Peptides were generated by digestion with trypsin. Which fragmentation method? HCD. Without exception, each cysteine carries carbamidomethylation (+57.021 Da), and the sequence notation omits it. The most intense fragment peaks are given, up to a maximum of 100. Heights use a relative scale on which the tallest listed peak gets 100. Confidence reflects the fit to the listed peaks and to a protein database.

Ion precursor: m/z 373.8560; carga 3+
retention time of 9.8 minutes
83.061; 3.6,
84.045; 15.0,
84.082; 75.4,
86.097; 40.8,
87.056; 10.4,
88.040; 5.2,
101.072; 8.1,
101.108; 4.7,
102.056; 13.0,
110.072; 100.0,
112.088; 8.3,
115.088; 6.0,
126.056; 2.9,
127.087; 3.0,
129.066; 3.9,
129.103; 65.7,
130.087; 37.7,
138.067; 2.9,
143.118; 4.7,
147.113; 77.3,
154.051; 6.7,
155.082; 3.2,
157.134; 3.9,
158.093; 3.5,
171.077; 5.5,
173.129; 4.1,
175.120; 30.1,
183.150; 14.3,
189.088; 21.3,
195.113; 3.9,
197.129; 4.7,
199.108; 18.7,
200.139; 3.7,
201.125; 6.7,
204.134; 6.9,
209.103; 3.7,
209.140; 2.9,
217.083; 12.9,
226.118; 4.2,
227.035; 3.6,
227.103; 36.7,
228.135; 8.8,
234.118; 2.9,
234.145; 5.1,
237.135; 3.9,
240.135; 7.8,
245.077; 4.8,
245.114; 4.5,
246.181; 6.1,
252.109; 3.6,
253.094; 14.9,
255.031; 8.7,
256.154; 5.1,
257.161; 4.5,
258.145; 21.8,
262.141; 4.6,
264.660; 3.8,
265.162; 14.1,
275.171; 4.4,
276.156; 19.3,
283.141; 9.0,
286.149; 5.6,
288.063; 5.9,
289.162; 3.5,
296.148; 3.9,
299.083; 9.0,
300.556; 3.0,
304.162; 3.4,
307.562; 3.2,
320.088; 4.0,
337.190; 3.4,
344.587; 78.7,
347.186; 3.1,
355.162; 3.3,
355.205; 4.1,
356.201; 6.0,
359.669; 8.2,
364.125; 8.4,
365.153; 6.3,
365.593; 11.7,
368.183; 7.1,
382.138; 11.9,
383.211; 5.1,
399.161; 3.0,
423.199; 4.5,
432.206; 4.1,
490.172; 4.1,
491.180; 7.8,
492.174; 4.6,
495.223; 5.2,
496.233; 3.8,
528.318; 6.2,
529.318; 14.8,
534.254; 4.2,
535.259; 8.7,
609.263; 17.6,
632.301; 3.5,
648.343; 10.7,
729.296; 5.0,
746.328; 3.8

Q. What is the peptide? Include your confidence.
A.
#1 HDEINHVQK 0.99

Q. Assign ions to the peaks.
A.
immonium E-H2O: 84.045
immonium K-NH3: 84.082
immonium L/I: 86.097
immonium N: 87.056
immonium D: 88.040
immonium Q: 101.072
immonium K: 101.108
immonium E: 102.056
immonium H: 110.072
y1-H2O: 129.103
y1-NH3: 130.087
y1: 147.113
b2: 253.094
y4^2: 256.154
y2-H2O: 257.161
y2-NH3: 258.145
y2: 275.171
b3-H2O: 364.125
b6-NH3^2: 365.153
precursor-NH3^3: 368.183
b3: 382.138
b7^2: 423.199
b4: 495.223
b5: 609.263
b6-NH3: 729.296
b6: 746.328

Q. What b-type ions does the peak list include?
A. b2, b3, b4, b5, b6 and b7.

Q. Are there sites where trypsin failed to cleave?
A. Missed sites: 0.

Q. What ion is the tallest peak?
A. Peak at m/z 110.072, assigned immonium H: the immonium ion of histidine.